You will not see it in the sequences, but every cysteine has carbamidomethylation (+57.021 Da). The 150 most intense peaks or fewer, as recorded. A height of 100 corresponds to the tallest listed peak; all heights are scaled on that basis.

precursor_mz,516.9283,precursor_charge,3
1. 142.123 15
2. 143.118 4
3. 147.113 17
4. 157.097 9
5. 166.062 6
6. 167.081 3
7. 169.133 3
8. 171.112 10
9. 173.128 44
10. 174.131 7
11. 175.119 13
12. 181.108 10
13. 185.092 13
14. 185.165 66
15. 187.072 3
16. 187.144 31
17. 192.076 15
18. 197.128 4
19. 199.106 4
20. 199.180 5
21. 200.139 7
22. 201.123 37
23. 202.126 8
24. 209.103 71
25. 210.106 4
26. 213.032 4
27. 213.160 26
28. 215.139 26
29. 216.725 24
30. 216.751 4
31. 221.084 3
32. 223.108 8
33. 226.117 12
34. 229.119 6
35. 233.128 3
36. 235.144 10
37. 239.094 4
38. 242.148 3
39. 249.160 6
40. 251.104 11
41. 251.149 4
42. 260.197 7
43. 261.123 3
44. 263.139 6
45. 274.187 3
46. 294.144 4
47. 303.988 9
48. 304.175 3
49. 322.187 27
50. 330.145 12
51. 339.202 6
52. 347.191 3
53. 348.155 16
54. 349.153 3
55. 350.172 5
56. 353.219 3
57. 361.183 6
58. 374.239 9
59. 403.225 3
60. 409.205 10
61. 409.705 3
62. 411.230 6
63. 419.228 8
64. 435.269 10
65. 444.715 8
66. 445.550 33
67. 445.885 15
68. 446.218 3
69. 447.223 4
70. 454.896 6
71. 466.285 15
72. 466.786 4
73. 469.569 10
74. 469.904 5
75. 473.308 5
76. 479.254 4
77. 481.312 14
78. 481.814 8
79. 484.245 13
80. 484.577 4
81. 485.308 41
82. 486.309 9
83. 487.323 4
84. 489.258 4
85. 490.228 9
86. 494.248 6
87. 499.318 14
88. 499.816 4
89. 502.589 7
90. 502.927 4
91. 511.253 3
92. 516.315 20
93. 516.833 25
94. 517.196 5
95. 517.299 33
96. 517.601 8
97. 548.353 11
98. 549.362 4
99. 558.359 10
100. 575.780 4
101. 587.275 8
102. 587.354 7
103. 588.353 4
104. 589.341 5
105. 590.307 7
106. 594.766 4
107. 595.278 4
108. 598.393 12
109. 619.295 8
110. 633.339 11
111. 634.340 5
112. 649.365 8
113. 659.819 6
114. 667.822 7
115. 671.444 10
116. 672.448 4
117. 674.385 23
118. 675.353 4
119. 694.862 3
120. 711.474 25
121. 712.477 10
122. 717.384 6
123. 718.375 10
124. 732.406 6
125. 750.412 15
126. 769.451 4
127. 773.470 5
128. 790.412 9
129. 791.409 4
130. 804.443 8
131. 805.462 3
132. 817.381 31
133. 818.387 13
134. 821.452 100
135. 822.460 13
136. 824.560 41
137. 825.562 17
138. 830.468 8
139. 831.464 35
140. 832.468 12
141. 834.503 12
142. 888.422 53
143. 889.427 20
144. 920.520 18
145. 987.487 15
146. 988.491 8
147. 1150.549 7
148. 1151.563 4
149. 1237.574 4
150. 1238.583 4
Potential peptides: {"ITPSYVAFT[-18.0106]PEGER": "very likely"}
Modified residues: dehydration on T9
Chemical formula: C71H105N17O22
Calculated mass: 1547.7620 Da
Precursor mass error: +0.7 ppm
Intensity explained: 20%
Bond coverage: 10 of 13
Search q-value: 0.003
Organism: Bos taurus
Observed mass: 1547.763 Da
Residues the ladder does not order: I1-T2, F8-T9, G12-E13
Fragment matches:
ion	m/z
y1	175.119
y3	361.183
y4	490.228
y5	587.275
y5(2+)	294.144
y7	817.381
y8	888.422
y8(2+)	444.715
y9	987.487
y9(2+)	494.248
y10	1150.549
y10(2+)	575.780
y11	1237.574
y11(2+)	619.295
y12(2+)	667.822
y12(3+)	445.550
b2	215.139
b2-H2O	197.128
a2	187.144
precursor-NH3(3+)	511.253
y12(3+) M+1	445.885
y12(3+) M+2	446.218
y7 M+1	818.387
y8 M+1	889.427
y9 M+1	988.491
y10 M+1	1151.563
y11 M+1	1238.583

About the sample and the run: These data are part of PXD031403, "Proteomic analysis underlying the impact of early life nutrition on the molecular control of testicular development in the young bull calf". Sampled organism(s): Bos taurus. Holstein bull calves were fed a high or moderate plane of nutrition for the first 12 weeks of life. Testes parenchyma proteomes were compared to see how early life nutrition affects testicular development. The peptides result from digestion with trypsin. The spectra come from Q Exactive, and fragmentation was by HCD.